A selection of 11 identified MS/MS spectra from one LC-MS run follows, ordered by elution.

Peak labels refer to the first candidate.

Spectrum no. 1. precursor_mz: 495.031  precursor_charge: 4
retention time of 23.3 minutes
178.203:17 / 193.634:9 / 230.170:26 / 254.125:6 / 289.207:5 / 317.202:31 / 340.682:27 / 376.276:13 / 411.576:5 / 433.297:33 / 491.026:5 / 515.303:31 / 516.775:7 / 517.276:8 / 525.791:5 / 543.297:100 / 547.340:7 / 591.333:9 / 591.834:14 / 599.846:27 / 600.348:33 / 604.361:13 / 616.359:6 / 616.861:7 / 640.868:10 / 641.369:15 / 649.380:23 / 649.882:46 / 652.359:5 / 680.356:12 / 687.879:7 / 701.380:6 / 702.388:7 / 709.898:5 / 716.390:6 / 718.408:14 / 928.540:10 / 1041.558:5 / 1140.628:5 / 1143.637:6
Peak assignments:
376.28: y1 +K[+229.1629]
433.30: y2 +G
547.34: y3 +N
604.36: y4 +G
718.41: y5 +N
928.54: y7 +PI
599.85: y9++ +NR
649.38: y10++ +V
317.20: b1 +[+229.1629]-S
543.30: b3 +PE
680.36: b4 +H
340.68: b4++
701.38: y5-NH3
591.33: y9-NH3++
640.87: y10-NH3++
516.78: b7-NH3++
289.21: a1
515.30: a3
652.36: a4
230.17: cleaved tag
517.28: b7-NH3++ isotope
600.35: y9++ isotope
641.37: y10-NH3++ isotope
Candidate sequences:
1. [+229.1629]-SPEHVNRPINGNGK[+229.1629] (confidence 99%)
Mods: a TMT 6/10/11-plex tag on the N-terminus and a TMT 6/10/11-plex tag on K14 | Elemental formula: C79[13C]8H143N25[15N]2O25 | Residues the ladder does not order: P2-E3, N6-R7, P8-I9

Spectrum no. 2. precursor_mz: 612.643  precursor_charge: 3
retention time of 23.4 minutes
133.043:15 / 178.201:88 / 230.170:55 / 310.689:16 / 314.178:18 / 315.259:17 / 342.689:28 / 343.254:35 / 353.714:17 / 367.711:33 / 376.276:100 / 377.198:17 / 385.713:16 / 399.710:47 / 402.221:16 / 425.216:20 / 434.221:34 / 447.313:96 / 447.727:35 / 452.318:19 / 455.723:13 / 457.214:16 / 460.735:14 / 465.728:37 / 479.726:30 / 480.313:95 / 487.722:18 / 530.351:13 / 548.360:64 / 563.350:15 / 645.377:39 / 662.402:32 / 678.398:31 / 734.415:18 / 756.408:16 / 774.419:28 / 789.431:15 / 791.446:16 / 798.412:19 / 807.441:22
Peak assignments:
376.28: y1 +K[+229.1629]
447.31: y2 +A
548.36: y3 +T
662.40: y4 +N
791.45: y5 +E
343.25: b1 +[+229.1629]-I
480.31: b2 +H
487.72: b6++
530.35: y3-H2O
645.38: y4-NH3
774.42: y5-NH3
315.26: a1
452.32: a2
133.04: imm C(cam)
230.17: cleaved tag
Candidate sequences:
1. [+229.1629]-IHM[+31.9898]GNC[+57.0215]AENTAK[+229.1629] (confidence 85%)
2. something else (confidence 15%)
Mods: a TMT 6/10/11-plex tag on the N-terminus, dioxidation on M3, carbamidomethylation on C6 and a TMT 6/10/11-plex tag on K12 | Elemental formula: C69[13C]8H128N20[15N]2O25S2 | Residues the ladder does not order: M3-C6

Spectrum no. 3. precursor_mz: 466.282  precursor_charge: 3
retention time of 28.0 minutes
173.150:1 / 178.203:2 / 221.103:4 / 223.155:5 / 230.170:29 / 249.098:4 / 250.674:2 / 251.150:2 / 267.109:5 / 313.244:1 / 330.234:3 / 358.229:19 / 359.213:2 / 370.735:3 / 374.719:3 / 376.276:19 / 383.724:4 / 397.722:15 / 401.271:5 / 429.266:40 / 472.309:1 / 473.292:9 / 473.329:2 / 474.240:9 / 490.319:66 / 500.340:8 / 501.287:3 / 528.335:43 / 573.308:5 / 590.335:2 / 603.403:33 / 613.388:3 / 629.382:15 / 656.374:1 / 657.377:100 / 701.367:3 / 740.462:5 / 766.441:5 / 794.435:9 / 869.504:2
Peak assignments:
376.28: y1 +K[+229.1629]
490.32: y2 +N
603.40: y3 +I
740.46: y4 +H
370.74: y4++
869.50: y5 +E
358.23: b1 +[+229.1629]-Q
429.27: b2 +A
528.34: b3 +V
657.38: b4 +E
794.44: b5 +H
397.72: b5++
472.31: y2-H2O
473.29: y2-NH3
330.23: a1
401.27: a2
500.34: a3
629.38: a4
766.44: a5
223.16: HI-CO internal
249.10: EH-H2O internal
251.15: HI internal
267.11: EH internal
230.17: cleaved tag
Candidate sequences:
1. [+229.1629]-QAVEHINK[+229.1629] (confidence 99%)
Mods: a TMT 6/10/11-plex tag on the N-terminus and a TMT 6/10/11-plex tag on K8 | Elemental formula: C56[13C]8H107N15[15N]2O17 | Residues the ladder does not order: none

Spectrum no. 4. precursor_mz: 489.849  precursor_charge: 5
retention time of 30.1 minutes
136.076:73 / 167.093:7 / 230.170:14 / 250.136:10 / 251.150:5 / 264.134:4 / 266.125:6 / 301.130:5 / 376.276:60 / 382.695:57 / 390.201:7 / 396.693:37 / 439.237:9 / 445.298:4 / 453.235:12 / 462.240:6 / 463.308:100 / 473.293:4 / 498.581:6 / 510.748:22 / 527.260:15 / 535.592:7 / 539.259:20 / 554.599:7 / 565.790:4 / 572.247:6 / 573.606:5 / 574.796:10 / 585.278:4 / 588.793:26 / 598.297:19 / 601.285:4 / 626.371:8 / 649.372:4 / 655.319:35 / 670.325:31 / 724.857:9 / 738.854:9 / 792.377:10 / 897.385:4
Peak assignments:
376.28: y1 +K[+229.1629]
463.31: y2 +S
626.37: y3 +Y
390.20: b1 +[+229.1629]-C[+57.0215]
527.26: b2 +H
264.13: b2++
598.30: b3 +A
655.32: b4 +G
792.38: b5 +H
396.69: b5++
453.24: b6++ +L
510.75: b7++ +N[+0.9840]
539.26: b8++ +G
588.79: b9++ +V
670.33: b10++ +Y
738.85: b11++ +H
535.59: b12+++ +Q
554.60: b13+++ +G
573.61: b14+++ +G
445.30: y2-H2O
251.15: HL internal
266.13: HQ internal
301.13: YH internal
136.08: imm Y
230.17: cleaved tag
Candidate sequences:
1. [+229.1629]-C[+57.0215]HAGHLN[+0.9840]GVYHQGGTYSK[+229.1629] (confidence 99%)
Mods: a TMT 6/10/11-plex tag on the N-terminus, carbamidomethylation on C1, deamidation on N7 and a TMT 6/10/11-plex tag on K18 | Elemental formula: C101[13C]8H163N29[15N]2O31S | Residues the ladder does not order: none

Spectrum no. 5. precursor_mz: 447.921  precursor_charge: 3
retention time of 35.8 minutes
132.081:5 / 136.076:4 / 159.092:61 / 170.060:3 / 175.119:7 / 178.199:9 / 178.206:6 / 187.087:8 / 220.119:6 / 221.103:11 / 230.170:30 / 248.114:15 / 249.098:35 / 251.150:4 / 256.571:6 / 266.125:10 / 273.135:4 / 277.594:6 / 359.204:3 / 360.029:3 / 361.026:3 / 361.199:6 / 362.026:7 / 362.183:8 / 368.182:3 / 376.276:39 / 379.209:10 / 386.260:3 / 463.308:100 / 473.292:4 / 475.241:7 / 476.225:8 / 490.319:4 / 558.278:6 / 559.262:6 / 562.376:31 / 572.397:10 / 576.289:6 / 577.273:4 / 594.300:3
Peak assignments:
376.28: y1 +K[+229.1629]
463.31: y2 +S
562.38: y3 +V
266.13: b2 +QH
379.21: b3 +I
594.30: b5 +NT
248.11: b2-H2O
249.10: b2-NH3
361.20: b3-H2O
362.18: b3-NH3
475.24: b4-H2O
476.23: b4-NH3
576.29: b5-H2O
577.27: b5-NH3
251.15: HI internal
159.09: imm W
230.17: cleaved tag
Candidate sequences:
1. QHINTWVSK[+229.1629] (confidence 99%)
Mods: a TMT 6/10/11-plex tag on K9 | Elemental formula: C58[13C]4H97N16[15N]O16 | Residues the ladder does not order: Q1-H2, N4-T5

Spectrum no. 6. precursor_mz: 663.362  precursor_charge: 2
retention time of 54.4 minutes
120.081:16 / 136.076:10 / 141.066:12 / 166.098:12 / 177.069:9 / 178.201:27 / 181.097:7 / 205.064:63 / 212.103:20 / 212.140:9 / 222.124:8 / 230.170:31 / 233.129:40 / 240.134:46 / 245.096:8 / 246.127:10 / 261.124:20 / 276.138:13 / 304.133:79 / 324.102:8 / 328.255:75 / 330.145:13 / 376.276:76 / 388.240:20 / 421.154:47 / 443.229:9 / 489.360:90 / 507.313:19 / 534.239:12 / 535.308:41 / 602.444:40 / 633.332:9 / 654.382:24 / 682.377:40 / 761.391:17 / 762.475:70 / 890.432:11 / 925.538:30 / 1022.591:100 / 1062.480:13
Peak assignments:
376.28: y1 +K[+229.1629]
489.36: y2 +I
602.44: y3 +I
762.48: y4 +C[+57.0215]
925.54: y5 +Y
1022.59: y6 +P
205.06: b2 +M[+15.9949]G
304.13: b3 +V
141.07: b2-CH4SO
240.13: b3-CH4SO
177.07: a2
276.14: a3
233.13: PY-CO internal
261.12: PY internal
324.10: YC[+57.0215] internal
421.15: PYC[+57.0215] internal
534.24: PYC[+57.0215]I internal
136.08: imm Y
230.17: cleaved tag
Candidate sequences:
1. M[+15.9949]GVPYC[+57.0215]IIK[+229.1629] (confidence 99%)
Mods: oxidation on M1, carbamidomethylation on C6 and a TMT 6/10/11-plex tag on K9 | Elemental formula: C57[13C]4H101N12[15N]O15S2 | Residues the ladder does not order: M1-G2

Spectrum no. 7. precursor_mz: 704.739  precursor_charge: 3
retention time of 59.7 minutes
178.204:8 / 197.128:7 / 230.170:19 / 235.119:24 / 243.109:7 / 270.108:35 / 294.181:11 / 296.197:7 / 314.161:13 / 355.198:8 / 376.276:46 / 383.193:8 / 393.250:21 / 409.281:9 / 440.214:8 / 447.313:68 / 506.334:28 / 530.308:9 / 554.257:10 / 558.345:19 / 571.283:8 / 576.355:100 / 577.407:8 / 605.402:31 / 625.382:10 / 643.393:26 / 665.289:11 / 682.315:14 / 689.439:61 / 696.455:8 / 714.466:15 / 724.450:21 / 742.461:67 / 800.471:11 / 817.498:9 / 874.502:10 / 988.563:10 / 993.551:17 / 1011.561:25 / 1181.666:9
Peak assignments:
376.28: y1 +K[+229.1629]
447.31: y2 +A
576.36: y3 +E
689.44: y4 +L
817.50: y5 +Q
988.56: y7 +GN
235.12: b2 +HP
530.31: b5 +PVV
643.39: b6 +L
742.46: b7 +V
1011.56: b10 +PGD
1181.67: b12 +LG
558.35: y3-H2O
800.47: y5-NH3
314.16: b3-H2O
625.38: b6-H2O
724.45: b7-H2O
993.55: b10-H2O
714.47: a7
197.13: PV internal
243.11: NQ internal
270.11: PGD internal
294.18: PPV internal
296.20: PVV internal
383.19: PGDL internal
393.25: PPVV internal
409.28: PVVL internal
440.21: PGDLG internal
506.33: PPVVL internal
554.26: PGDLGN internal
605.40: PPVVLV internal
230.17: cleaved tag
Candidate sequences:
1. HPPVVLVPGDLGNQLEAK[+229.1629] (confidence 99%)
Mods: a TMT 6/10/11-plex tag on K18 | Elemental formula: C93[13C]4H159N24[15N]O27 | Residues the ladder does not order: H1-P2, P3-V5, P8-D10

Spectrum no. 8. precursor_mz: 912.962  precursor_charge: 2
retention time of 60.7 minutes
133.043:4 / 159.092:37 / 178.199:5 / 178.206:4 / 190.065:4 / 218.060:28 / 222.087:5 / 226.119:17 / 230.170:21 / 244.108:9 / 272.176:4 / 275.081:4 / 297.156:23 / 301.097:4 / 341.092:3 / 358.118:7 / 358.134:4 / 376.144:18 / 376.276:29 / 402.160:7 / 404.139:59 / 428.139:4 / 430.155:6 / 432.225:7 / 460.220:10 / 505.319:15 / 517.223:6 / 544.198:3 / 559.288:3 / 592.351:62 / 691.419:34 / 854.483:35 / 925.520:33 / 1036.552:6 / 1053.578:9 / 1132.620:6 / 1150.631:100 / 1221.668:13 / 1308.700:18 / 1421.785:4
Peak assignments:
376.28: y1 +K[+229.1629]
505.32: y2 +E
592.35: y3 +S
691.42: y4 +V
854.48: y5 +Y
925.52: y6 +A
1053.58: y7 +Q
1150.63: y8 +P
1221.67: y9 +A
1308.70: y10 +S
1421.79: y11 +L
218.06: b2 +C[+57.0215]G
404.14: b3 +W
517.22: b4 +L
1036.55: y7-NH3
1132.62: y8-H2O
133.04: a1
190.07: a2
376.14: a3
226.12: PQ internal
244.11: GW internal
297.16: APQ internal
460.22: PQAY internal
559.29: PQAYV internal
159.09: imm W
230.17: cleaved tag
Candidate sequences:
1. C[+57.0215]GWLSAPQAYVSEK[+229.1629] (confidence 99%)
Mods: carbamidomethylation on C1 and a TMT 6/10/11-plex tag on K14 | Elemental formula: C79[13C]4H126N19[15N]O24S | Residues the ladder does not order: C1-G2

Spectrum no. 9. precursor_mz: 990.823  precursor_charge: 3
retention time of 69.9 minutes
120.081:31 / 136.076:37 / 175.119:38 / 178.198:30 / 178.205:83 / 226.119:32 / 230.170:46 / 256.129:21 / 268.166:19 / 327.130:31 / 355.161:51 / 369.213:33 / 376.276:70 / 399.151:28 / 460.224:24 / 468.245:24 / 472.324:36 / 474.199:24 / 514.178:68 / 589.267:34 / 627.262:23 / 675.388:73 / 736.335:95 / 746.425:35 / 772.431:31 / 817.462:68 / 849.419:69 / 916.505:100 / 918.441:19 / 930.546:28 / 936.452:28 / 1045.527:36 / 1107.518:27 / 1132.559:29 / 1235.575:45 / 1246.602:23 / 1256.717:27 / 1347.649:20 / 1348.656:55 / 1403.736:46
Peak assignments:
175.12: y1 +R
472.32: y4 +LAL
772.43: y7 +AND
1045.53: y10 +GSE
1132.56: y11 +S
1246.60: y12 +N
1347.65: y13 +T
268.17: b3-H2O
369.21: b4-H2O
355.16: PQE internal
460.22: LSVC[+57.0215] internal
468.25: LPQE internal
120.08: imm F
136.08: imm Y
Candidate sequences:
1. LTATLPQELSVC[+57.0215]YFTNSGSEANDLALR (confidence 90%)
Mods: carbamidomethylation on C12 | Elemental formula: C128H204N34O45S | Residues the ladder does not order: L1-F14, G18-E20, A21-D23, L24-L26

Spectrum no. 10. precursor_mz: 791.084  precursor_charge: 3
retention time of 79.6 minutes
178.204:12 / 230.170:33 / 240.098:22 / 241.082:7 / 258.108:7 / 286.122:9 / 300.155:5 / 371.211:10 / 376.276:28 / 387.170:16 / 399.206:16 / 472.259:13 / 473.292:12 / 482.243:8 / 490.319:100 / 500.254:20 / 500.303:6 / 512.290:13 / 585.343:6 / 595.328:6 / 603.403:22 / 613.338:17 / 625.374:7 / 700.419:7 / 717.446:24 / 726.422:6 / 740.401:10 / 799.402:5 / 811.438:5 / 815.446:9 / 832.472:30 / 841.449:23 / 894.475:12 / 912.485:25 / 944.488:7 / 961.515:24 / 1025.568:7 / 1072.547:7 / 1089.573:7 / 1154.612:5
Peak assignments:
376.28: y1 +K[+229.1629]
490.32: y2 +N
603.40: y3 +I
717.45: y4 +N
832.47: y5 +D
961.52: y6 +E
1089.57: y7 +Q
387.17: b4
500.25: b5 +I
613.34: b6 +I
726.42: b7 +L
841.45: b8 +D
912.49: b9 +A
1025.57: b10 +L
1154.61: b11 +E
473.29: y2-NH3
700.42: y4-NH3
815.45: y5-NH3
944.49: y6-NH3
472.26: y6-H2O++
1072.55: y7-NH3
482.24: b5-H2O
595.33: b6-H2O
894.48: b9-H2O
585.34: a6
240.10: EQ-H2O internal
258.11: EQ internal
286.12: PMG internal
300.16: LDA internal
399.21: PMGI internal
512.29: PMGII internal
625.37: PMGIIL internal
230.17: cleaved tag
Candidate sequences:
1. TPMGIILDALEQQEDNINK[+229.1629] (confidence 99%)
Mods: a TMT 6/10/11-plex tag on K19 | Elemental formula: C99[13C]4H172N25[15N]O35S | Residues the ladder does not order: T1-G4

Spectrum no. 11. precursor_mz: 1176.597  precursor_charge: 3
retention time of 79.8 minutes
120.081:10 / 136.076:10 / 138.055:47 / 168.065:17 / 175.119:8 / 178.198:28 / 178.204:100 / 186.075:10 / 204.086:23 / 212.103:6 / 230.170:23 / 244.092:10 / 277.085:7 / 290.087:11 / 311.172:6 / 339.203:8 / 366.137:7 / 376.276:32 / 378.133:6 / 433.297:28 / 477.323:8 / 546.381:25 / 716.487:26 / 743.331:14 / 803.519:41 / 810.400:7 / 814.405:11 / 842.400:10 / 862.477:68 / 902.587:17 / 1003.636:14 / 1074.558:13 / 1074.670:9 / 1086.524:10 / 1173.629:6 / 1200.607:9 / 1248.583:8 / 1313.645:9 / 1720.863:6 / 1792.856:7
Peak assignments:
376.28: y1 +K[+229.1629]
433.30: y2 +G
546.38: y3 +L
716.49: y5 +GI
803.52: y6 +S
902.59: y7 +V
1003.64: y8 +T
1074.67: y9 +A
244.09: b2 +NE
743.33: b6
842.40: b7 +V
1086.52: b9 +PF
1313.65: b11 +LN
814.41: a7
378.13: TM[+15.9949]E internal
120.08: imm F
136.08: imm Y
230.17: cleaved tag
Candidate sequences:
1. NEDIDRVPFLNSYIDGVTM[+15.9949]EEATVSGILGK[+229.1629] (confidence 90%)
Mods: oxidation on M19 and a TMT 6/10/11-plex tag on K30 | Elemental formula: C151[13C]4H248N37[15N]O53S | Residues the ladder does not order: N1-E2, D3-R6, P8-F9, L10-N11, S12-E21, G26-I27

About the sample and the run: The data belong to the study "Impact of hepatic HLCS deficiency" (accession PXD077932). Sample origin: Mus musculus. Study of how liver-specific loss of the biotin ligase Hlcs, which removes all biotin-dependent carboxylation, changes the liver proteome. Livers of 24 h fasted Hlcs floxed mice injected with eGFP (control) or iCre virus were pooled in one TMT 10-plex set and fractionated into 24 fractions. Conditions of this sample: run type: fraction series; material: liver; genotype: Hlcs floxed; time: 24 h fasted; tmt mix: eGFP-injected control and iCre-injected Hlcs liver knockout; fraction: 13. Enzyme: trypsin. Mass spectrometer Orbitrap Fusion Lumos, fragmentation HCD.